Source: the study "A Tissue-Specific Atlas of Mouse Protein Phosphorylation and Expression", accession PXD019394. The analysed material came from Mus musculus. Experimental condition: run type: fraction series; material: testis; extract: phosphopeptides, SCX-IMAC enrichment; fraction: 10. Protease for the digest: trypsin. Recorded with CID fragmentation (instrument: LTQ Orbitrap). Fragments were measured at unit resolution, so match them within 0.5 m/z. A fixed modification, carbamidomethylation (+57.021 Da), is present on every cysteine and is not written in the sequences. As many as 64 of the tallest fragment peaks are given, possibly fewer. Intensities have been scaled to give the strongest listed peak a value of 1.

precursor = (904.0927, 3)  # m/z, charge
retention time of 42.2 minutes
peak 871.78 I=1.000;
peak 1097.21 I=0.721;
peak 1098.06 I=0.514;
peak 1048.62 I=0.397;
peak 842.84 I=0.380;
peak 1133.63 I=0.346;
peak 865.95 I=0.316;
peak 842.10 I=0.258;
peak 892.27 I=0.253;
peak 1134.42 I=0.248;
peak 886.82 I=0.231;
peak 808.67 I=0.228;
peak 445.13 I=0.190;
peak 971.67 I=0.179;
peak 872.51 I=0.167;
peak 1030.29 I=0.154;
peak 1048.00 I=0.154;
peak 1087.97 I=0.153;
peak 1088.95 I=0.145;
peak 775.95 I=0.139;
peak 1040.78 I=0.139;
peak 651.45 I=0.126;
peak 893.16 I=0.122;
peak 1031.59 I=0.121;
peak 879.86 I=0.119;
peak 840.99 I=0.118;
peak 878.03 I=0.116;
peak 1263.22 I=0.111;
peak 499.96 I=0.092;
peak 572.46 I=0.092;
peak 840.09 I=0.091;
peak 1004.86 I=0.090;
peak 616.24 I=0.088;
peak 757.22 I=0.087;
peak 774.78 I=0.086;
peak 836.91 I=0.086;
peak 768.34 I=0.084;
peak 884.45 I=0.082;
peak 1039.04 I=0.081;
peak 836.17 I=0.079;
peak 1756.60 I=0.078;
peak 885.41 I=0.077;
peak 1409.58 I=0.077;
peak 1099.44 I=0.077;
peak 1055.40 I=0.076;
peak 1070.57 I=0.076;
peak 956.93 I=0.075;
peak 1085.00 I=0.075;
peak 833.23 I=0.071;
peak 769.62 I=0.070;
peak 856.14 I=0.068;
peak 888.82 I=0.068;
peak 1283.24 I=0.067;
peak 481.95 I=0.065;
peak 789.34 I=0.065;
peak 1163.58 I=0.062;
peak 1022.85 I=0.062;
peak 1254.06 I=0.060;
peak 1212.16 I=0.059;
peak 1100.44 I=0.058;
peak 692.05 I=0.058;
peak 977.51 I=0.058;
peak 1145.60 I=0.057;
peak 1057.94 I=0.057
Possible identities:
1. SVTTEPSSLKS[Phospho]PDASIFDSHVPSNK (0.95)
Mods: phosphorylation on S11; Molecular formula: C113H181N30O45P; Bonds covered: 12 of 24; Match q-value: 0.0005; Protein match: Zinc finger CCCH domain-containing protein 14 (Zc3h14, Q8BJ05); Organism: Mus musculus; Order not shown by the fragments: S1-V2, L9-S11, P12-D13, A14-S15, I16-D18, S19-V21, P22-K25
Assignments: {"871.78": "prec-H3PO4+++", "1097.21": "y20++", "1048.62": "y19++", "1133.63": "b21++", "842.10": "y23+++", "808.67": "y22+++", "445.13": "y4", "971.67": "b18++", "1030.29": "y9 or b10", "1087.97": "y20-H2O++", "651.45": "y12++", "840.99": "y15++ or b16++", "499.96": "b5-H2O", "572.46": "y10++", "1004.86": "y18++", "757.22": "y14++", "774.78": "y21+++", "768.34": "y7", "1409.58": "b13", "1099.44": "b11-H3PO4", "1085.00": "b21-H3PO4++", "856.14": "y16-H3PO4++", "789.34": "b8", "1212.16": "y22++", "1100.44": "b11-H3PO4 iso1", "692.05": "b14-H3PO4++"}